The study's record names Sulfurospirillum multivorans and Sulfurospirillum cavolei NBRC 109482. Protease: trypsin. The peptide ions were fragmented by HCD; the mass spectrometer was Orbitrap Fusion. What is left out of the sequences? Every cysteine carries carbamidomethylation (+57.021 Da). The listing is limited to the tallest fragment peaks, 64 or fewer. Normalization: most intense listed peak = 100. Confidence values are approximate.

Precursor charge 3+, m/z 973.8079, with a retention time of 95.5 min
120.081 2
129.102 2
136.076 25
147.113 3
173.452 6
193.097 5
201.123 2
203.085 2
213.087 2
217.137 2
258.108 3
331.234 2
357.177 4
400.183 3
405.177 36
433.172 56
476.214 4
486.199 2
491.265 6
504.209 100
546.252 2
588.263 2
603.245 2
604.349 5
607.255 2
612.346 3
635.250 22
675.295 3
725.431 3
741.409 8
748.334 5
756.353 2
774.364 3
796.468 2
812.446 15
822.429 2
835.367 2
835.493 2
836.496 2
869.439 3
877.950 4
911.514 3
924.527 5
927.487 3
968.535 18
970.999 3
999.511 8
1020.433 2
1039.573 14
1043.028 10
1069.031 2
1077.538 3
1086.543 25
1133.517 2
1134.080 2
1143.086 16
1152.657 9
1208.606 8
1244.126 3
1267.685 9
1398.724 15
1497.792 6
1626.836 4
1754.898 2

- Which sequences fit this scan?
  #1 (pyro)-QTGYAMLSSGSVQEVMDLAGVAHLCAIK | 0.99

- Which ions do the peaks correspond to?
  147.113 -> y1 | 331.234 -> y3 | 491.265 -> y4 | 604.349 -> y5 | 741.409 -> y6 | 812.446 -> y7 | 911.514 -> y8 | 968.535 -> y9 | 1039.573 -> y10 | 1152.657 -> y11 | 1267.685 -> y12 | 1398.724 -> y13 | 1497.792 -> y14 | 1626.836 -> y15 | 1754.898 -> y16 | 877.950 -> y16 2+ | 927.487 -> y17 2+ | 970.999 -> y18 2+ | 999.511 -> y19 2+ | 1043.028 -> y20 2+ | 1086.543 -> y21 2+ | 1143.086 -> y22 2+ | 1208.606 -> y23 2+ | 1244.126 -> y24 2+ | 213.087 -> b2 | 433.172 -> b4 | 504.209 -> b5 | 635.250 -> b6 | 748.334 -> b7 | 835.367 -> b8 | 129.102 -> y1-H2O | 869.439 -> y16-NH3 2+ | 1077.538 -> y21-H2O 2+ | 1134.080 -> y22-H2O 2+ | 486.199 -> b5-H2O | 405.177 -> a4 | 476.214 -> a5 | 607.255 -> a6 | 201.123 -> int LS | 203.085 -> int AM | 258.108 -> int QE | 357.177 -> int VQE | 136.076 -> immonium Y

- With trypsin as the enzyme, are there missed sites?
  There are none.